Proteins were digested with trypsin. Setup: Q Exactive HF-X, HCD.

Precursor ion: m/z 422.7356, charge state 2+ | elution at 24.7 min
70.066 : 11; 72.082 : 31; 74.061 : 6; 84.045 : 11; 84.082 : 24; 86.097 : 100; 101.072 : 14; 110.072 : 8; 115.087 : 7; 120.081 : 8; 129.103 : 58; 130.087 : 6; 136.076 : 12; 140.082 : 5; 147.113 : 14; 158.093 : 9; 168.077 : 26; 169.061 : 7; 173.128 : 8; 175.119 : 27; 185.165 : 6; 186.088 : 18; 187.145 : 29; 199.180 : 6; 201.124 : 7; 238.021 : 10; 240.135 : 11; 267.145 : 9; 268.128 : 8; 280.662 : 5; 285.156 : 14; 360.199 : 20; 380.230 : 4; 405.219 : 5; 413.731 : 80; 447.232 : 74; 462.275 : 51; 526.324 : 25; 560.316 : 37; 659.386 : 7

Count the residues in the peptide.
It has 8 residues.

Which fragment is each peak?
86.10  imm L/I
413.73  parent-H2O²⁺
447.23  y4
560.32  y5
72.08  imm V
175.12  y1
168.08  b2-H2O
360.20  y3
186.09  b2
101.07  a1
285.16  b3
84.05  imm Q-NH3
267.15  b3-H2O
158.09  a2
268.13  b3-NH3
173.13  internal-LS-CO
201.12  internal-LS
169.06  b2-NH3
659.39  y6
280.66  y5²⁺
380.23  b4-H2O

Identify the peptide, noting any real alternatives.
  QGVLSANR | near certain, 99%

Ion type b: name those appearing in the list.
b2 and b3.

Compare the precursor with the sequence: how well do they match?
Theoretical m/z = 422.7354, thus error = +0.5 ppm.